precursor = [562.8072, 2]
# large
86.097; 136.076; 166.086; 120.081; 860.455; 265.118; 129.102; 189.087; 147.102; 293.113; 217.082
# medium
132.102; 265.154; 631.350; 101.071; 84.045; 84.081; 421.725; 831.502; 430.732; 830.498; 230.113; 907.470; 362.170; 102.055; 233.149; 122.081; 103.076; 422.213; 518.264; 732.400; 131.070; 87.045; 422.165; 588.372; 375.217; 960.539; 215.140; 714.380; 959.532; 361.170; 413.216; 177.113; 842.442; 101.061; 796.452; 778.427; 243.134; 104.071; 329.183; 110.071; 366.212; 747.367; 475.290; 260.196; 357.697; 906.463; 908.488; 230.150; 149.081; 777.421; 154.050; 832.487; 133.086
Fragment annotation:
- y1 +F, 166.086
- y2 +V, 265.154
- b4, 518.264
- b5 +I, 631.350
- b6 +T, 732.400
- b7 +Q, 860.455
- b7^2, 430.732
- b8 +V, 959.532
- y7-NH3, 831.502
- y8-NH3, 960.539
- b6-H2O, 714.380
- b6-H2O^2, 357.697
- b7-CH4SO, 796.452
- b7-H2O, 842.442
- b7-H2O^2, 421.725
- b7-NH3^2, 422.213
- internal-TQV, 329.183
- imm(E-H2O), 84.045
- imm(K-NH3), 84.081
- imm(L/I), 86.097
- imm(Q), 101.071
- imm(E), 102.055
- imm(F), 120.081
Top hit: M[+15.9949]EKIITQVF
Match confidence: very high
Mods: oxidation on M1
Chemical formula: C51H85N11O15S
Monoisotopic mass: 1123.5947 Da
Explained intensity: 46%
Bonds covered: 5 of 8
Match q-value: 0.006
Protein: TBC1 domain family member 4 (TBC1D4, O60343)
Location: 1156-1164
Protein's organism: Homo sapiens
Neutral mass: 1123.600 Da

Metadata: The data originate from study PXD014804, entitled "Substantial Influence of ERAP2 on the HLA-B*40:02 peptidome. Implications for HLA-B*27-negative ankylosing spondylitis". The sample under study is from Homo sapiens. Experimental condition: strain: HMy2.C1R transfected with HLA-B*40:02; material: B lymphoblastoid cells; extract: HLA class I-bound peptides (W6/32 immunoaffinity, acid elution). The spectra come from peptides that were not subjected to protease digestion. Fragmentation: HCD; instrument: Q Exactive.